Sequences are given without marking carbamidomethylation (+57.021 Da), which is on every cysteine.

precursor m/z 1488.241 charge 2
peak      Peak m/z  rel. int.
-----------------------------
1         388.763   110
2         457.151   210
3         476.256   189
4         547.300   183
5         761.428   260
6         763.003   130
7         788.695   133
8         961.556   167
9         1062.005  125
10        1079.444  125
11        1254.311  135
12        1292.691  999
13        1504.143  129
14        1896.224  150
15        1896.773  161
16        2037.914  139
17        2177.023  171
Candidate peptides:
* IVECQGLPIVNGQCDPYATVTLAGPFR (prob. 60%)
Annotation: y4 = 476.256; y5 = 547.300; y7 = 761.428; y9 = 961.556; y12 = 1292.691

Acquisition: The material is from Homo sapiens. Conditions of this sample: strain: peripheral blood mononuclear cells; material: whole cell lysate; extract: affinity pull-down on immobilised UNC0965 (biotinylated UNC0638). Protease: trypsin. MS/MS acquired on Q Exactive. Multiply charged fragments may be listed at their singly charged m/z, since the data were charge-deconvoluted.